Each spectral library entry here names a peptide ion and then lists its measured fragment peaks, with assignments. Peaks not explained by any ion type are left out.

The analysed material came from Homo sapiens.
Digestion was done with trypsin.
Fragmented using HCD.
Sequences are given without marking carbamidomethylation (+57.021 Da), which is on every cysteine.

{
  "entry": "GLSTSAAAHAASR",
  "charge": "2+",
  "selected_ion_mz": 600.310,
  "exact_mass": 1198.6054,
  "peaks": [
  {"mz": 110.072, "intensity": 27, "annotation": "imm(H)"},
  {"mz": 143.082, "intensity": 58, "annotation": "internal AA"},
  {"mz": 143.118, "intensity": 594, "annotation": "a2"},
  {"mz": 161.093, "intensity": 53, "annotation": "internal ST-CO"},
  {"mz": 171.076, "intensity": 144, "annotation": "internal ST-H2O"},
  {"mz": 171.113, "intensity": 417, "annotation": "b2"},
  {"mz": 175.119, "intensity": 72, "annotation": "y1"},
  {"mz": 189.087, "intensity": 67, "annotation": "internal ST"},
  {"mz": 240.134, "intensity": 158, "annotation": "b3-H2O"},
  {"mz": 258.145, "intensity": 201, "annotation": "b3"},
  {"mz": 262.152, "intensity": 69, "annotation": "y2"},
  {"mz": 280.140, "intensity": 29, "annotation": "internal AAH"},
  {"mz": 333.189, "intensity": 153, "annotation": "y3"},
  {"mz": 341.183, "intensity": 168, "annotation": "b4-H2O"},
  {"mz": 377.702, "intensity": 129, "annotation": "y8 2+"},
  {"mz": 404.226, "intensity": 381, "annotation": "y4"},
  {"mz": 412.212, "intensity": 61, "annotation": "y9-H2O 2+"},
  {"mz": 421.219, "intensity": 278, "annotation": "y9 2+"},
  {"mz": 428.216, "intensity": 57, "annotation": "b5-H2O"},
  {"mz": 462.736, "intensity": 54, "annotation": "y10-H2O 2+"},
  {"mz": 471.742, "intensity": 395, "annotation": "y10 2+"},
  {"mz": 506.252, "intensity": 76, "annotation": "y11-H2O 2+"},
  {"mz": 515.259, "intensity": 722, "annotation": "y11 2+"},
  {"mz": 524.262, "intensity": 25, "annotation": "y5-NH3"},
  {"mz": 541.285, "intensity": 660, "annotation": "y5"},
  {"mz": 570.289, "intensity": 30, "annotation": "b7-H2O"},
  {"mz": 571.801, "intensity": 27, "annotation": "y12 2+"},
  {"mz": 572.303, "intensity": 30, "annotation": "y12 2+ isotope"},
  {"mz": 591.304, "intensity": 133, "annotation": "prec-H2O 2+"},
  {"mz": 612.323, "intensity": 750, "annotation": "y6"},
  {"mz": 683.360, "intensity": 1000, "annotation": "y7"},
  {"mz": 754.396, "intensity": 814, "annotation": "y8"},
  {"mz": 796.402, "intensity": 64, "annotation": "b9"},
  {"mz": 823.420, "intensity": 62, "annotation": "y9-H2O"},
  {"mz": 824.409, "intensity": 54, "annotation": "y9-NH3"},
  {"mz": 841.429, "intensity": 958, "annotation": "y9"},
  {"mz": 867.435, "intensity": 31, "annotation": "b10"},
  {"mz": 942.477, "intensity": 384, "annotation": "y10"},
  {"mz": 1011.507, "intensity": 50, "annotation": "y11-H2O"},
  {"mz": 1029.509, "intensity": 608, "annotation": "y11"}
]
}
Reliability: confident, 99%